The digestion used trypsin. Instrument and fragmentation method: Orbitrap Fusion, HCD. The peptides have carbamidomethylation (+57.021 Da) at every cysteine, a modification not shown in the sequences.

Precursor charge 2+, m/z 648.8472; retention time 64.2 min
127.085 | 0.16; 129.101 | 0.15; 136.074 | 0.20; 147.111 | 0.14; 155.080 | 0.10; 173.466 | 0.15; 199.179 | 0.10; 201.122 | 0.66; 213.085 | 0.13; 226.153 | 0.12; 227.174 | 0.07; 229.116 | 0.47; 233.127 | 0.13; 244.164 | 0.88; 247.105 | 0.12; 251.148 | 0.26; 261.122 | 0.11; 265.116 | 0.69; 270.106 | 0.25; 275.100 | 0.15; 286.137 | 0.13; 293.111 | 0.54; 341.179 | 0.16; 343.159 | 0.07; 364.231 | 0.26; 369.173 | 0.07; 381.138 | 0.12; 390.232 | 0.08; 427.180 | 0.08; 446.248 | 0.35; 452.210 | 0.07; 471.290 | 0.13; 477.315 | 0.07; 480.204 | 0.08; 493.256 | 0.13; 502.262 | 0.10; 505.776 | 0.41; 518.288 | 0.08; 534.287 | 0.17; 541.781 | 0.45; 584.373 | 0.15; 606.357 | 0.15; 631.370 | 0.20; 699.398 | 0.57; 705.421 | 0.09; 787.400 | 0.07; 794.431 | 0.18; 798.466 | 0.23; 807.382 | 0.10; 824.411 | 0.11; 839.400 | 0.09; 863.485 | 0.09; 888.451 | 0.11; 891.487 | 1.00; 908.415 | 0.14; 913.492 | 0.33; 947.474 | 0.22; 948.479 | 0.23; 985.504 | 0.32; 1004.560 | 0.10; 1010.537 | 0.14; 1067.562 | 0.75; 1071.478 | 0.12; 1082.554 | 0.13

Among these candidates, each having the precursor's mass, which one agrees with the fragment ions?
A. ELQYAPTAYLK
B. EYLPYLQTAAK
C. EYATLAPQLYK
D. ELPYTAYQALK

The answer is B.

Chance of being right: 0.98
Fragment matches: y8+ (891.487) | a2+ (265.116) | y2-NH3+ (201.122) | b2+ (293.111) | y8++ (446.248) | Y immonium (136.074) | y6+ (631.370) | y7+ (794.431) | y1-H2O+ (129.101) | b2-H2O+ (275.100) | y1+ (147.111) | int. PYLQ (502.262) | y9+ (1004.560) | y4+ (390.232) | y5+ (518.288)
Likely also present: LHIIEVGTPPTGNQPFPK/3 at m/z 649.02, with y2+ (244.164) | b2+ (251.148) | b3+ (364.231) | b4+ (477.315) | b5+ (606.357) | b6+ (705.421) | y7+ (787.400) | b8+ (863.485) | y8+ (888.451) | y9+ (985.504) | y10+ (1082.554)